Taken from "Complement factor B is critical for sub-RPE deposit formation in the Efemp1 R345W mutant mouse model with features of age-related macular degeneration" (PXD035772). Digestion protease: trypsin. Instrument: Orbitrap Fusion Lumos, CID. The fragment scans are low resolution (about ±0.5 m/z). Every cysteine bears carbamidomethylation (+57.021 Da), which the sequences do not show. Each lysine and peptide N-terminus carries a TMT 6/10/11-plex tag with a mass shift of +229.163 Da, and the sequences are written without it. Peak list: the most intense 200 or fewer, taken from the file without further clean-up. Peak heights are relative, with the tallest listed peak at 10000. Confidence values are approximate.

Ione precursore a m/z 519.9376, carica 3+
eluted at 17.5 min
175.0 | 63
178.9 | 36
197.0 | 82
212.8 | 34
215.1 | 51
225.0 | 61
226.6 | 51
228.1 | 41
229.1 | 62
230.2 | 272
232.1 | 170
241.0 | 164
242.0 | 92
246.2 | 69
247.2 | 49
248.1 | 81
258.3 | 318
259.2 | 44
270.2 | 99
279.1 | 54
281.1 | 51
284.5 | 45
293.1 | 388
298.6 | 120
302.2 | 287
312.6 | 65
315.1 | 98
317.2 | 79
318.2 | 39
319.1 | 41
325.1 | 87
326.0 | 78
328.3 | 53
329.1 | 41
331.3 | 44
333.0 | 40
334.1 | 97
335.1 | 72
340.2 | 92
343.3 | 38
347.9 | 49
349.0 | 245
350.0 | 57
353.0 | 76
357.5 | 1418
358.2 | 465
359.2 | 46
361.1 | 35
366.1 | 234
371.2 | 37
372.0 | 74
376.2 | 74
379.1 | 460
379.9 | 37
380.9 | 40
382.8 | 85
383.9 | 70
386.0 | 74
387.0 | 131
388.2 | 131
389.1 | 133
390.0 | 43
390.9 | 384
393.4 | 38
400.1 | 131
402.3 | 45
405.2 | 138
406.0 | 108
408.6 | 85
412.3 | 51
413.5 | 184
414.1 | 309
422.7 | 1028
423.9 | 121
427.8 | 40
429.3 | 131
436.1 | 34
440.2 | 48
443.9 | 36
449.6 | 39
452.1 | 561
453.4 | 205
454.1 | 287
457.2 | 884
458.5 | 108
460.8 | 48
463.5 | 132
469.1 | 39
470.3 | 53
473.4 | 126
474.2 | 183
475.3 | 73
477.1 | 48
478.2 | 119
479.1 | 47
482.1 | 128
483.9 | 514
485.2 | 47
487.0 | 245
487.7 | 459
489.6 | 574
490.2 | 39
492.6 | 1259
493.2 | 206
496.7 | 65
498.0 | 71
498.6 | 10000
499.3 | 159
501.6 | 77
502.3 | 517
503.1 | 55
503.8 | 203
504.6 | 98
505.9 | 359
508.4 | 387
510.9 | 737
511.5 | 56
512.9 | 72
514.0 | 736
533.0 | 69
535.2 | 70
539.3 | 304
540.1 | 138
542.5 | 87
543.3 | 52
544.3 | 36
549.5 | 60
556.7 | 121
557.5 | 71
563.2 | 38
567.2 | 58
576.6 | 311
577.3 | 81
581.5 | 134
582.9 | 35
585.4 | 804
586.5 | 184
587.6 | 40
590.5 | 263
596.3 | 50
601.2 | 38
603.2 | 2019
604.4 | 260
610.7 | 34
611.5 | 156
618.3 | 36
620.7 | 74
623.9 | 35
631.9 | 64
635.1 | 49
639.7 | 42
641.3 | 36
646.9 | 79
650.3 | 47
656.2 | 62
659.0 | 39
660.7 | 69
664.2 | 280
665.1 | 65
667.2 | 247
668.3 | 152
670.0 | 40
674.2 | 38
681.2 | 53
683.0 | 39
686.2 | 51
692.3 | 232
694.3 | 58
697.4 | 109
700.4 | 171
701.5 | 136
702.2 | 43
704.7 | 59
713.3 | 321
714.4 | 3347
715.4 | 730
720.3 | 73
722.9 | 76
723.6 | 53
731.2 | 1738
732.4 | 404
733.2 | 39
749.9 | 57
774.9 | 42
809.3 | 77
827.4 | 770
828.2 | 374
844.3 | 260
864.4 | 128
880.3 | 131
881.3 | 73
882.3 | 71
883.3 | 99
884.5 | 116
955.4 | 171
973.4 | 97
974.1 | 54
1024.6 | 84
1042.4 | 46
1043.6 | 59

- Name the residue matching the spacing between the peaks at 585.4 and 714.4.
  Observed difference: 129.0. Matching residue: glutamate (E). Residue mass: 129.0.

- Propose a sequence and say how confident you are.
  * QVQEIQSHM(+15.99)GR	99%

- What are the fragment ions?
  302.2 (y5^2) | 358.2 (b1) | 359.2 (b1 M+1) | 366.1 (y6^2) | 379.1 (y3) | 422.7 (y7^2) | 457.2 (b2) | 585.4 (b3) | 586.5 (b3 M+1) | 590.5 (b8^2) | 603.2 (y5) | 604.4 (y5 M+1) | 692.3 (b10^2) | 714.4 (b4) | 715.4 (b4 M+1) | 731.2 (y6) | 732.4 (y6 M+1) | 827.4 (b5) | 828.2 (b5 M+1) | 844.3 (y7)

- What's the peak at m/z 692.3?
  m/z: 692.3 | Ion: b10^2 | Description: the first 10 residues (QVQEIQSHMG), charge 2+